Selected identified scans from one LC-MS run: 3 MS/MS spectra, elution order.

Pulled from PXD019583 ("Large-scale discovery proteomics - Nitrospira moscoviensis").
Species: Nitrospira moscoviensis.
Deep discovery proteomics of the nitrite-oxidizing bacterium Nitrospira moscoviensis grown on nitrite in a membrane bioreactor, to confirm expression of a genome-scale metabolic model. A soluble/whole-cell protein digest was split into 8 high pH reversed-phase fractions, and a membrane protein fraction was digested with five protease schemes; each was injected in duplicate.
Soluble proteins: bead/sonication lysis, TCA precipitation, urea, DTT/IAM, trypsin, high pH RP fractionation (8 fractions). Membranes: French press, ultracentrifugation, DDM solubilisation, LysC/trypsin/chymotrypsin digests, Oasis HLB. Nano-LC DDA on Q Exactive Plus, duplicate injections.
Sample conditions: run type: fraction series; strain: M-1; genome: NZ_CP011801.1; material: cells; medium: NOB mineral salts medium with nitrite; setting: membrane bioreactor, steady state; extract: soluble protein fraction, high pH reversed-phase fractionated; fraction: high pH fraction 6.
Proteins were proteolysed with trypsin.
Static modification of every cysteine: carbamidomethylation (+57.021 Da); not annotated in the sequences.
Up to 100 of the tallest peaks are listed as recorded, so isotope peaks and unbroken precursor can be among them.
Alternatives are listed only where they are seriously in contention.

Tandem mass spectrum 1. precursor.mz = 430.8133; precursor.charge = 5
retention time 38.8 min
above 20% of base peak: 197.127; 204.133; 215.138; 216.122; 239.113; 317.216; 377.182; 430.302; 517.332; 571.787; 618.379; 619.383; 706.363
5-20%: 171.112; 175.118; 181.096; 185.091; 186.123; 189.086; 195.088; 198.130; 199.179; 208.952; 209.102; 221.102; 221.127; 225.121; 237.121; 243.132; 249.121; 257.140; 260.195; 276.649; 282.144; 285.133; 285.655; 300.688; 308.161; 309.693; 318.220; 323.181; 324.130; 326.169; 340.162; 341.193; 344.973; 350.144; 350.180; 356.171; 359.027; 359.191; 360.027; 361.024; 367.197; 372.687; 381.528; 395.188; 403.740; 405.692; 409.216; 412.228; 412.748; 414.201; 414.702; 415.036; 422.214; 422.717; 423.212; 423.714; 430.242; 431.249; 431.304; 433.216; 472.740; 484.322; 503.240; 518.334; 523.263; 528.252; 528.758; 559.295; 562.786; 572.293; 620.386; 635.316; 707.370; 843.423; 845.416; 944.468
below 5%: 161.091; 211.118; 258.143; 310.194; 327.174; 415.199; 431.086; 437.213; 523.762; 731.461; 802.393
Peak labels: 204.13 = y2; 341.19 = y3; 412.23 = y4; 559.30 = y5; 706.36 = y6; 843.42 = y7; 422.21 = y7++; 944.47 = y8; 472.74 = y8++; 523.26 = y9++; 571.79 = y10++; 381.53 = y10+++; 308.16 = b5++; 372.69 = b6++; 845.42 = b7; 423.21 = b7++; 186.12 = y2-H2O; 323.18 = y3-H2O; 562.79 = y10-H2O++; 350.18 = b3-NH3; 414.20 = b7-H2O++; 340.16 = internal THT; 356.17 = internal FAH; 437.21 = internal PTTH; 503.24 = internal HFFA; 414.70 = b7-H2O++ iso1; 422.72 = y7++ iso1; 423.71 = b7++ iso1; 523.76 = y9++ iso1; 572.29 = y10++ iso1; 707.37 = y6 iso1
Leading candidate: KTHTFETYPTTHFFAHGK - firm
Modified residues: none; Molecular formula: C101H140N26O27; Residues the ladder does not order: K1-F5, G17-K18

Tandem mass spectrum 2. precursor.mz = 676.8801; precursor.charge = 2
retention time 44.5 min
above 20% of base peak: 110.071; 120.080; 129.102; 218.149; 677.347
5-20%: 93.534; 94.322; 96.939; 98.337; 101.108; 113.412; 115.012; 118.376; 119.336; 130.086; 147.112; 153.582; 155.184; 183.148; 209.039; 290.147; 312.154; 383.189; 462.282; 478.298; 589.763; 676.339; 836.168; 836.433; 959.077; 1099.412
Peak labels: 147.11 = y1; 218.15 = y2; 478.30 = y4; 129.10 = y1-H2O; 130.09 = y1-NH3; 101.11 = a1; 120.08 = Imm-F
Leading candidate: KFAAVTQEFIAK - good
Modified residues: none; Molecular formula: C64H101N15O17; Residues the ladder does not order: K1-E8, F9-I10

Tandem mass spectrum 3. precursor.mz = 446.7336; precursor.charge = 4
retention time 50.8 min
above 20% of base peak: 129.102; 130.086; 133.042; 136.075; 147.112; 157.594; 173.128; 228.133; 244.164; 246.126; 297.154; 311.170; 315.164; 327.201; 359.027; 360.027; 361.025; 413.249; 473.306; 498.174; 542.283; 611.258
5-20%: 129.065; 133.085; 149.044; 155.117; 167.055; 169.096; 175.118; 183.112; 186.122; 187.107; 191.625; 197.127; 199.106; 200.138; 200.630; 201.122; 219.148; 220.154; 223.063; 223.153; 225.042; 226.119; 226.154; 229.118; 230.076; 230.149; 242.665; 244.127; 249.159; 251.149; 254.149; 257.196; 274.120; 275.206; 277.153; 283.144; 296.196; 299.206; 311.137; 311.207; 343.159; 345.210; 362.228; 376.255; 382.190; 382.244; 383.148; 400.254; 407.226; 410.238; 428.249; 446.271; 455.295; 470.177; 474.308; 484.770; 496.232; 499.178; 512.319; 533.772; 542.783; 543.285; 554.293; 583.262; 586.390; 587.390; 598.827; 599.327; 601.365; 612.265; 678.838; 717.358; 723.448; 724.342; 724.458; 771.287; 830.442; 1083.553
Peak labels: 147.11 = y1; 275.21 = y2; 376.26 = y3; 473.31 = y4; 586.39 = y5; 723.45 = y6; 362.23 = y6++; 484.77 = y8++; 1083.55 = y9; 542.28 = y9++; 598.83 = y10++; 678.84 = y11++; 129.07 = b2; 228.13 = b3; 315.16 = b4; 428.25 = b5; 129.10 = y1-H2O; 130.09 = y1-NH3; 257.20 = y2-H2O; 455.30 = y4-H2O; 533.77 = y9-NH3++; 297.15 = b4-H2O; 410.24 = b5-H2O; 200.14 = a3; 400.25 = a5; 226.12 = internal GVS-H2O; 244.13 = internal GVS; 327.20 = internal PTK; 343.16 = internal IDN; 382.19 = internal MHI; 383.15 = internal NMH; 496.23 = internal NMHI; 498.17 = internal DNMH; 133.04 = Imm-C(cam); 474.31 = y4 iso1; 499.18 = internal DNMH iso1; 542.78 = y9++ iso1; 543.29 = y9++ iso2; 587.39 = y5 iso1; 599.33 = y10++ iso1
Leading candidate: AGVSICIDNMHIPTKK - firm
Modified residues: only the fixed ones; Molecular formula: C76H130N22O23S2; Residues the ladder does not order: A1-G2, N9-M10